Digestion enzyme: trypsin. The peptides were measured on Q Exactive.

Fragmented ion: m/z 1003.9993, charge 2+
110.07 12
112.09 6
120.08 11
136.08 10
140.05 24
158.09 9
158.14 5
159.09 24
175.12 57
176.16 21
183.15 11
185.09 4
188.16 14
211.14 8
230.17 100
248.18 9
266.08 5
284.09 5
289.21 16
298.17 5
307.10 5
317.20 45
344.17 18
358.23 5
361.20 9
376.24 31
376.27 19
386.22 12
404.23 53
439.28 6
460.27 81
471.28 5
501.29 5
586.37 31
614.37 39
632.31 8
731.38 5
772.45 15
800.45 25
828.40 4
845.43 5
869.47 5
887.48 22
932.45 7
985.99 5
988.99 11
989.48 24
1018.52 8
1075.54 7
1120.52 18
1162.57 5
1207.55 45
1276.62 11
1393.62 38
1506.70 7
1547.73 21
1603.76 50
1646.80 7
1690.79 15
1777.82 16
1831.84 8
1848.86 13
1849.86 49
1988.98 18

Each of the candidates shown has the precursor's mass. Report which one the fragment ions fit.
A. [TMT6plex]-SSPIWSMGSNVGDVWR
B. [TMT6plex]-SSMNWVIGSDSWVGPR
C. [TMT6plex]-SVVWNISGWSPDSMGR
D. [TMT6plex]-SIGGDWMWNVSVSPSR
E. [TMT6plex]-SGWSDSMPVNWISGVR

Best fit: A

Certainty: firm
Fragment ions: 175.12 is y(1), 361.20 is y(2), 460.27 is y(3), 632.31 is y(5), 731.38 is y(6), 845.43 is y(7), 932.45 is y(8), 989.48 is y(9), 1120.52 is y(10), 1207.55 is y(11), 1393.62 is y(12), 1506.70 is y(13), 1603.76 is y(14), 1690.79 is y(15), 317.20 is b(1), 404.23 is b(2), 501.29 is b(3), 614.37 is b(4), 800.45 is b(5), 887.48 is b(6), 1018.52 is b(7), 1075.54 is b(8), 1162.57 is b(9), 1276.62 is b(10), 1547.73 is b(13), 1646.80 is b(14), 158.09 is y(1)-NH3, 344.17 is y(2)-NH3, 828.40 is y(7)-NH3, 386.22 is b(2)-H2O, 869.47 is b(6)-H2O, 289.21 is a(1), 376.24 is a(2), 586.37 is a(4), 772.45 is a(5), 183.15 is int. PI-CO, 185.09 is int. SP, 211.14 is int. PI, 298.17 is int. SPI, 112.09 is immonium R-NH3, 159.09 is immonium W, 230.17 is cleaved tag